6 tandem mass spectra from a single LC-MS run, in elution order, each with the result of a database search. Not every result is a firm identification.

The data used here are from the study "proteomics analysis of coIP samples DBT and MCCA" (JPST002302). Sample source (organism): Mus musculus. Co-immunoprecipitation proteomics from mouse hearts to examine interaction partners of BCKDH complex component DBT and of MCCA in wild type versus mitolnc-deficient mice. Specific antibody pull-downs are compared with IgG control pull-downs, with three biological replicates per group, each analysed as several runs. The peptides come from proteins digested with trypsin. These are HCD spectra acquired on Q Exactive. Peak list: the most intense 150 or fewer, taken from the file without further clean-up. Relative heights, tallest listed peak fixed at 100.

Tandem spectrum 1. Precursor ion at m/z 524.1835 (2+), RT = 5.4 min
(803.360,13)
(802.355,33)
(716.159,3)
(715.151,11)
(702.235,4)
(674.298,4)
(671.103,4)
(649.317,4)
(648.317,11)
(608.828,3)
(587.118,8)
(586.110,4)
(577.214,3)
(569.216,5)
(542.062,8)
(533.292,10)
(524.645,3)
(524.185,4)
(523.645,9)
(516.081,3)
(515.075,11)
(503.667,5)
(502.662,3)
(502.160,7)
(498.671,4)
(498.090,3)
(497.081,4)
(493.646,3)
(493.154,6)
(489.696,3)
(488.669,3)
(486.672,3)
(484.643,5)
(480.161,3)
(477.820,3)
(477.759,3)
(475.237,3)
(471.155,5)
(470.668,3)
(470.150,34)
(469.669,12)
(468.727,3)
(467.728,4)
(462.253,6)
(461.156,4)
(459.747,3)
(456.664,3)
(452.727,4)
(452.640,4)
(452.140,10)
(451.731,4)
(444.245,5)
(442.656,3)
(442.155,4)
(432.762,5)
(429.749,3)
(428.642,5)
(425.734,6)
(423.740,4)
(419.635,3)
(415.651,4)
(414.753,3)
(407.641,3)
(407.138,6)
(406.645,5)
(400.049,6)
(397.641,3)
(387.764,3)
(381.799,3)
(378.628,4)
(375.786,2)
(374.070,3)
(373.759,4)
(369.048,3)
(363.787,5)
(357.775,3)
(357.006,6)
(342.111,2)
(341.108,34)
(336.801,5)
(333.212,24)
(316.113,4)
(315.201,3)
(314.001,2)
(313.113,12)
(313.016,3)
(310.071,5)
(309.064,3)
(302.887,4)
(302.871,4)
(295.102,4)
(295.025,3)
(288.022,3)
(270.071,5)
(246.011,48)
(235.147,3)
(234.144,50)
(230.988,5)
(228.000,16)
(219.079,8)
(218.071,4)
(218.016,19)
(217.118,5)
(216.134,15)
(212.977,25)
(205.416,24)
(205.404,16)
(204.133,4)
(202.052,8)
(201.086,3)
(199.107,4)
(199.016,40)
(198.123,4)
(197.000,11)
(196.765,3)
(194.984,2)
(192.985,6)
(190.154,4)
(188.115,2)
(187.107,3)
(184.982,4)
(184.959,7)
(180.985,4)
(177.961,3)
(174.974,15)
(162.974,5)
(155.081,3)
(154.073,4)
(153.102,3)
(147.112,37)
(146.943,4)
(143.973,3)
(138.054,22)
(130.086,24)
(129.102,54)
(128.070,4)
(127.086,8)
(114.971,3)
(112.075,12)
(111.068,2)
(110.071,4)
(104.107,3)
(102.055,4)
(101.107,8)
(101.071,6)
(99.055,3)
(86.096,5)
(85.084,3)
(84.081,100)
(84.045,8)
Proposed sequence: no confident match

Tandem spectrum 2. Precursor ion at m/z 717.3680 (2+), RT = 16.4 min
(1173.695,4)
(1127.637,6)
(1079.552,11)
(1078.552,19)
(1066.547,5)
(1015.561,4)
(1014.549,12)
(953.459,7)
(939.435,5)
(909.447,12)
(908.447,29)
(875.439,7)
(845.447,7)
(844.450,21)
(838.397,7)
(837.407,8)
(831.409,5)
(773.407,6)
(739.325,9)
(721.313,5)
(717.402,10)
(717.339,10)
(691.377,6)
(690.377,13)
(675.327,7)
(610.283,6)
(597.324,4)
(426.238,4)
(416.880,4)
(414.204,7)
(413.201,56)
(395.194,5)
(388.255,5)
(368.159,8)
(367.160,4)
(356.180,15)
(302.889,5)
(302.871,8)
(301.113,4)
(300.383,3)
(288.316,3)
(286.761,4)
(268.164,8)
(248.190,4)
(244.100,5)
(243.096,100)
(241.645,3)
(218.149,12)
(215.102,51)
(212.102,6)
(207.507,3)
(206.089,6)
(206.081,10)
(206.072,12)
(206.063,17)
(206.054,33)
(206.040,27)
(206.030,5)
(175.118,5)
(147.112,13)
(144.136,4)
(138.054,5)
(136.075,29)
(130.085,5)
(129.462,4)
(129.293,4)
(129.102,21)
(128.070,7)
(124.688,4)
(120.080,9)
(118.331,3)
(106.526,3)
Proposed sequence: (+42.01)-AEIGIAM(+15.99)GSGTAVAK
Posterior probability: 0.90
Precursor error: -1.2 ppm | Share of listed intensity explained: 57% | Residues whose order the peaks leave open: A1-E2, G8-T11, A12-V13
Identified fragments:
m/z 129.102: y1-H2O
m/z 130.085: y1-NH3
m/z 147.112: y1
m/z 215.102: a2
m/z 218.149: y2
m/z 243.096: b2
m/z 244.100: b2 isotope
m/z 356.180: b3
m/z 388.255: y4
m/z 395.194: b4-H2O
m/z 413.201: b4
m/z 414.204: b4 isotope
m/z 597.324: b6
m/z 690.377: y8
m/z 691.377: y8 isotope
m/z 773.407: y9-CH4SO
m/z 837.407: y9
m/z 844.450: y10-CH4SO
m/z 845.447: y10-CH4SO isotope
m/z 908.447: y10
m/z 909.447: y10 isotope
m/z 1014.549: y12-CH4SO
m/z 1015.561: y12-CH4SO isotope
m/z 1078.552: y12
m/z 1079.552: y12 isotope
m/z 1127.637: y13-CH4SO

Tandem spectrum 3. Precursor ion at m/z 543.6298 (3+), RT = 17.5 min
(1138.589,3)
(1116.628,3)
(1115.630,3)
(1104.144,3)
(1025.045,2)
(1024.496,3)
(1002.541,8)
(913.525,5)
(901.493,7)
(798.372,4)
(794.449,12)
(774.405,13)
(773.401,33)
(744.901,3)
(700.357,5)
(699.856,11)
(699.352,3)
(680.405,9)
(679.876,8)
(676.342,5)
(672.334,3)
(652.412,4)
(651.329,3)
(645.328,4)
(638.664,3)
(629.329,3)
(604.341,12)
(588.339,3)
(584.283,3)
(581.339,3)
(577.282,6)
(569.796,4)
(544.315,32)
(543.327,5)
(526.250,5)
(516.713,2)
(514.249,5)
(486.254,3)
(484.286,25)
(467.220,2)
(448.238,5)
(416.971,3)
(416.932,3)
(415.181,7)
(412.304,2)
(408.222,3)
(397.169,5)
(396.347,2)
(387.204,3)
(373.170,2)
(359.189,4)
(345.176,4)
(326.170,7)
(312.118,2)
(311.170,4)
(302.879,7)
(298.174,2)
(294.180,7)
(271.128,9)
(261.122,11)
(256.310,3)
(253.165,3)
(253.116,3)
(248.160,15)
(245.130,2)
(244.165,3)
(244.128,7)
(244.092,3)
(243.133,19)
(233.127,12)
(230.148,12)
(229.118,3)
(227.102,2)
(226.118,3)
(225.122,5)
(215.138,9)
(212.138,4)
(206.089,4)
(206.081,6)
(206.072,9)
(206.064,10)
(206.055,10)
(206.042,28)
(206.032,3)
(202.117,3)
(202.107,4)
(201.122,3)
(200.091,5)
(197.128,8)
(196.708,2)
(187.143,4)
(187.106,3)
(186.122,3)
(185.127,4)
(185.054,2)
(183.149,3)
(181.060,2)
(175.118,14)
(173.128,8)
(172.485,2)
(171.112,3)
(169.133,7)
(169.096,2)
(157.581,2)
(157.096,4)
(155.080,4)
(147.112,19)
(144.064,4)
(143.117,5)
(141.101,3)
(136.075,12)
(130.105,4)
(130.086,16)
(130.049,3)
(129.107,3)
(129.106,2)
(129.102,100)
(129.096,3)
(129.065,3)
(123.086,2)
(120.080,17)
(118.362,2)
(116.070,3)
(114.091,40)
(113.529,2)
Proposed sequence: (+42.01)-VESGVLTKPVEAETK
Posterior probability: 0.90
Precursor error: +0.4 ppm | Share of listed intensity explained: 43% | Residues whose order the peaks leave open: V1-E2, S3-G4, A12-E13
Identified fragments:
m/z 114.091: a1
m/z 116.070: y2-NH3++
m/z 129.102: y1-H2O
m/z 130.086: y1-NH3
m/z 147.112: y1
m/z 226.118: internal SGV-H2O
m/z 230.148: y2-H2O
m/z 243.133: a2
m/z 244.128: internal SGV
m/z 245.130: internal SGV isotope
m/z 248.160: y2
m/z 253.116: b2-H2O
m/z 271.128: b2
m/z 326.170: internal PVE
m/z 359.189: y3-H2O
m/z 373.170: internal ESGV
m/z 387.204: y7++
m/z 397.169: b4-H2O
m/z 415.181: b4
m/z 448.238: y4
m/z 486.254: a5
m/z 514.249: b5
m/z 526.250: internal PVEAE
m/z 577.282: y5
m/z 676.342: y6
m/z 679.876: y13++
m/z 773.401: y7
m/z 774.405: y7 isotope
m/z 901.493: y8
m/z 1002.541: y9
m/z 1115.630: y10
m/z 1116.628: y10 isotope

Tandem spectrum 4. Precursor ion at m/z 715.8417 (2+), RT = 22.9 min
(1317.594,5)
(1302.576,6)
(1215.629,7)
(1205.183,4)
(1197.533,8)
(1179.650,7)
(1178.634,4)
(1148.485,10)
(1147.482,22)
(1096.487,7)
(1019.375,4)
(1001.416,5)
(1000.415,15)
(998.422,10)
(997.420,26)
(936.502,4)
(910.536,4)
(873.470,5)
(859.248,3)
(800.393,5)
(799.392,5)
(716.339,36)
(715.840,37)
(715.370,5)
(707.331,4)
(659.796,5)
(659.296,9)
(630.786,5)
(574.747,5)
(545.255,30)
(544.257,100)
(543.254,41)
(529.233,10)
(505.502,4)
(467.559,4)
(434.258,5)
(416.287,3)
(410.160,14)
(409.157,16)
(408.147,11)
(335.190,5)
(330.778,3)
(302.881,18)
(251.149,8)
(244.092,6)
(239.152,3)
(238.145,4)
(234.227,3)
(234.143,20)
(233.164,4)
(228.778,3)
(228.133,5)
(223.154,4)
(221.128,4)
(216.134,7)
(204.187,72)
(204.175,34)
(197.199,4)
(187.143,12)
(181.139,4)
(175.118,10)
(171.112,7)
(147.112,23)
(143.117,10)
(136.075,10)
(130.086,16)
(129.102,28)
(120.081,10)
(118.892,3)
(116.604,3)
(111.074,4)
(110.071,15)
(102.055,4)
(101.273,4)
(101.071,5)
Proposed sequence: IGIFGQDEDVTSK with a sodium ion in place of a proton (+21.982 Da); the site is not settled
Posterior probability: 0.90
Identified fragments:
m/z 101.071: immonium Q
m/z 102.055: immonium E
m/z 120.081: immonium F
m/z 129.102: y1-H2O
m/z 130.086: y1-NH3
m/z 143.117: a2
m/z 147.112: y1
m/z 171.112: b2
m/z 216.134: y2-H2O
m/z 234.143: y2
m/z 335.190: y3
m/z 434.258: y4
m/z 630.786: y11++
m/z 659.296: y12++
m/z 659.796: y12++ isotope
m/z 707.331: parent-NH3++
m/z 715.840: parent++
m/z 716.339: parent++ isotope
m/z 997.420: b9
m/z 998.422: b9 isotope
m/z 1000.415: y9
m/z 1001.416: y9 isotope
m/z 1096.487: b10
m/z 1147.482: y10
m/z 1148.485: y10 isotope
m/z 1197.533: b11
m/z 1317.594: y12

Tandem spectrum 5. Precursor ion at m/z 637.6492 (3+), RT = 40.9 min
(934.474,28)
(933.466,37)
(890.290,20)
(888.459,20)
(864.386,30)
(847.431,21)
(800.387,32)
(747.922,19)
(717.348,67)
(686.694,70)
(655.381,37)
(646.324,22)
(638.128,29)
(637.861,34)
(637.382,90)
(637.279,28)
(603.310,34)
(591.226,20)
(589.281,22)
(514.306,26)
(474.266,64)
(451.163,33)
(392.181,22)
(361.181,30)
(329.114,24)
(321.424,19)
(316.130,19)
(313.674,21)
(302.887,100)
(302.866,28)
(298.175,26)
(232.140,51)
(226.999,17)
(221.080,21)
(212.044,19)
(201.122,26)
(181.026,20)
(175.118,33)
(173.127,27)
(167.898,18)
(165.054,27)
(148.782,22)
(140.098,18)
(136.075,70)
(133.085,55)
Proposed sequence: MPSLIIYDIM(+15.99)NELEGR picked at isotope +1
Posterior probability: 0.99
Share of listed intensity explained: 39% | Residues whose order the peaks leave open: M1-S3, Y7-D8
Identified fragments:
m/z 136.075: immonium Y
m/z 175.118: y1
m/z 232.140: y2
m/z 298.175: internal PSL
m/z 316.130: b3
m/z 361.181: y3
m/z 392.181: internal IYD
m/z 474.266: y4
m/z 603.310: y5
m/z 655.381: b6
m/z 717.348: y6
m/z 800.387: y7-CH4SO
m/z 864.386: y7
m/z 933.466: b8
m/z 934.474: b8 isotope

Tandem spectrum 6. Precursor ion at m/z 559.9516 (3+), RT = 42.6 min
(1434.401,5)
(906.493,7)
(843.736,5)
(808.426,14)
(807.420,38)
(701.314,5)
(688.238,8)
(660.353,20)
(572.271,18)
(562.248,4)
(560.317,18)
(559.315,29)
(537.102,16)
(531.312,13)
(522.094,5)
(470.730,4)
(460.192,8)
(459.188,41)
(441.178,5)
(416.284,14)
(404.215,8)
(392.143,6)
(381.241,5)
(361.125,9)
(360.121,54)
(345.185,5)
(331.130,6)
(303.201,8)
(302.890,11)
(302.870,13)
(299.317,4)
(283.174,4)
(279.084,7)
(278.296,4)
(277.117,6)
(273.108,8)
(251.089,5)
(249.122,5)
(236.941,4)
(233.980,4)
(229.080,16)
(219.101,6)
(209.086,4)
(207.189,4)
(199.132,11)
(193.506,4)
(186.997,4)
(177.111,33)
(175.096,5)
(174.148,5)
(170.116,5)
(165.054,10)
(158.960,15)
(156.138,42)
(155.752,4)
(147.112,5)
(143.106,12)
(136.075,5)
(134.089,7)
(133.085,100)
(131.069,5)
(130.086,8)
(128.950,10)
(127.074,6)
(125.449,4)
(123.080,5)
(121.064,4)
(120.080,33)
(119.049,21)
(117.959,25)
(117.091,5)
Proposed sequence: (+42.01)-ADMVIEAVFEDLGVK
Posterior probability: 0.90
Precursor error: -0.1 ppm | Share of listed intensity explained: 37% | Residues whose order the peaks leave open: A1-D2, L12-V14
Identified fragments:
m/z 120.080: immonium F
m/z 130.086: y1-NH3
m/z 147.112: y1
m/z 229.080: b2
m/z 360.121: b3
m/z 361.125: b3 isotope
m/z 392.143: internal FED
m/z 404.215: y7++
m/z 416.284: y4
m/z 441.178: b4-H2O
m/z 459.188: b4
m/z 460.192: b4 isotope
m/z 531.312: y5
m/z 572.271: b5
m/z 660.353: y6
m/z 701.314: b6
m/z 807.420: y7
m/z 808.426: y7 isotope
m/z 906.493: y8